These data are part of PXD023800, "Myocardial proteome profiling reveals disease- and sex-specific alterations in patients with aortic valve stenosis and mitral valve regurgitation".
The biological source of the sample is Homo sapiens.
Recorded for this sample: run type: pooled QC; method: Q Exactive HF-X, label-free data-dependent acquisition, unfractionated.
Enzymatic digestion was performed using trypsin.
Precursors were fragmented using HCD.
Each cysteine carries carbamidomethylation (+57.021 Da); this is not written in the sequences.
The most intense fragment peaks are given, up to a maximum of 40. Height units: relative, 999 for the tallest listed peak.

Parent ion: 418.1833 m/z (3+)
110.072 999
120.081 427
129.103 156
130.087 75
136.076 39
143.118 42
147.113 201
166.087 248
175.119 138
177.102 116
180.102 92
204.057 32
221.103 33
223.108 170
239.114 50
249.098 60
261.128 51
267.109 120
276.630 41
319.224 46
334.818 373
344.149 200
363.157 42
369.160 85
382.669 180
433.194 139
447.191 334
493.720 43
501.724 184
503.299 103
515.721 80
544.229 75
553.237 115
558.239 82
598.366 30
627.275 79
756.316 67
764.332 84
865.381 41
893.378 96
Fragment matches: 166.087: y1, 223.108: y2, 493.720: y8++, 558.239: y9++, 267.109: b2, 276.630: b4++, 764.332: b6, 382.669: b6++, 893.378: b7, 447.191: b7++, 515.721: b8++, 544.229: b9++, 249.098: b2-H2O, 239.114: a2, 865.381: a7, 110.072: imm H, 120.081: imm F
Suggested sequence: HEERPDEHGF
P(correct): 99%
PTMs: none | Elemental formula: C53H73N17O19 | Theoretical neutral mass: 1251.5269 Da | Error: +1.0 ppm | Intensity explained: 56% | Bond coverage: 7 of 9 | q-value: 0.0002 | Source protein: Heat shock protein beta-6 (HSPB6, O14558) | Position in protein: 103-112 | Neutral mass: 1251.528 Da | Specificity: one end was not made by the enzyme | Order not shown by the fragments: E3-R4, P5-D6